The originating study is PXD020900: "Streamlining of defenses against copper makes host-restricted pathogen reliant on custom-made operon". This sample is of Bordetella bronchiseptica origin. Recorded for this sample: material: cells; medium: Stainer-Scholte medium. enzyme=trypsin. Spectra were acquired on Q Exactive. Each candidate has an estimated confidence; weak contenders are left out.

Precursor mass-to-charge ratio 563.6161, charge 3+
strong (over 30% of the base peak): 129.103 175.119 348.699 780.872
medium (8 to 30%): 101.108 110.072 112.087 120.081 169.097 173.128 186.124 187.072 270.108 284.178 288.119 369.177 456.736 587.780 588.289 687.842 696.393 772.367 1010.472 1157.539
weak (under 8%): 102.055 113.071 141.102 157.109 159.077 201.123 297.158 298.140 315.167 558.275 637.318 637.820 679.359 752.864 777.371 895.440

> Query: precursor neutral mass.
The expression (m/z − 1.00728) × 3 evaluates to 1687.826 Da.

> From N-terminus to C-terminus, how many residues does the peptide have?
Residues: 14.

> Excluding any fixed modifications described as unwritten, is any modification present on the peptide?
No, nothing to report.

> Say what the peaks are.
175.119,y1 +R
284.178,y4++ +HVR
696.393,y5 +E
348.699,y5++
456.736,y7++ +TD
587.780,y9++ +FD
637.318,y10++ +V
687.842,y11++ +T
780.872,y13++ +GE
186.124,b2 +KG
315.167,b3 +E
777.371,b7
157.109,y1-H2O
679.359,y5-NH3
895.440,y7-NH3
1010.472,y8-NH3
1157.539,y9-NH3
772.367,y13-NH3++
169.097,b2-NH3
297.158,b3-H2O
298.140,b3-NH3
101.108,a1
159.077,GE-CO internal
173.128,TV-CO internal
187.072,GE internal
201.123,TV internal
270.108,GET-H2O internal
288.119,GET internal
102.055,imm E
110.072,imm H
112.087,imm R-NH3
120.081,imm F
637.820,y10++ M+1

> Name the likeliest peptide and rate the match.
KGETVFDTDEHVRR
Estimated confidence: very high, 99%
Not ruled out: n/a

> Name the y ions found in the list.
y1, y4, y5, y7, y9, y10, y11 and y13.

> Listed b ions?
b2, b3 and b7.

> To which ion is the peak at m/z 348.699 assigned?
m/z 348.699 is y5++: the last 5 residues (EHVRR), charge 2+.